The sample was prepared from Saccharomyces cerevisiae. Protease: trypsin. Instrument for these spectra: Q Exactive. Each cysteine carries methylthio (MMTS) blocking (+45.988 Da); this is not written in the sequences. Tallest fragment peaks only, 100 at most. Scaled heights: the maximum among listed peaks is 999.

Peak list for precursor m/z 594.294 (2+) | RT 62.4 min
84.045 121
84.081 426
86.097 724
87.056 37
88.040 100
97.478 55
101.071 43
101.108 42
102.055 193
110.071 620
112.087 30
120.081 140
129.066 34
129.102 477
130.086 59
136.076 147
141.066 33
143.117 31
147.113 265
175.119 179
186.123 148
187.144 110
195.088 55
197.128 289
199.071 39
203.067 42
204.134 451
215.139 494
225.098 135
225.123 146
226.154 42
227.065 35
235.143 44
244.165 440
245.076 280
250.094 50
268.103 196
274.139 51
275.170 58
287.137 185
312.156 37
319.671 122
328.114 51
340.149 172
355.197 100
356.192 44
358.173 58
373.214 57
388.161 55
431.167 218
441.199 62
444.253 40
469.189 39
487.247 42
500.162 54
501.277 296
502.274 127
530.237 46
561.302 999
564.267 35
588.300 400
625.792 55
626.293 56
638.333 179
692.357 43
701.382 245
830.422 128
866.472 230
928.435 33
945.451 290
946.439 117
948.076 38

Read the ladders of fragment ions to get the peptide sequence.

For the precursor at m/z 594.294 in charge state 2+, the neutral mass is 1186.573 Da.

Start at 19.018 (water plus a proton) and follow the y series from the C-terminus:
y1 147.113: +128.095 = K
y2 244.165: +97.052 = P
y4 487.247: +243.082 = a gap that may be D + Q, or E + N, or G + W (this step gives no order)
y5 588.300: +101.053 = T
y6 701.382: +113.082 = L/I
y7 830.422: +129.040 = E
y8 945.451: +115.029 = D
Gap from the last y ion to MH+: 242.13 = a gap that may be E + L/I, or K + N (this step gives no order)

Reading, N- to C-terminus: [242.13 Da]DELT[243.082 Da]PK (unresolved stretches are given as masses). Leu and Ile weigh the same, so both are written L.

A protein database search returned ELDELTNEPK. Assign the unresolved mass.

EL weighs 242.127, for the gap of 242.13.
NE weighs 243.086, for the gap of 243.082.
Peptide mass: 1186.572 Da (calculated).

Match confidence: very high
Peak assignments:
147.113	y1
244.165	y2
487.247	y4
588.300	y5
701.382	y6
830.422	y7
945.451	y8
129.102	y1-18
130.086	y1-17
226.154	y2-18
355.197	y3-18
928.435	y8-17
225.123	b2-18
340.149	b3-18
469.189	b4-18
102.055	a1
215.139	a2
84.045	imm(E-18)
84.081	imm(K-17)
86.097	imm(L/I)
87.056	imm(N)
88.040	imm(D)
101.108	imm(K)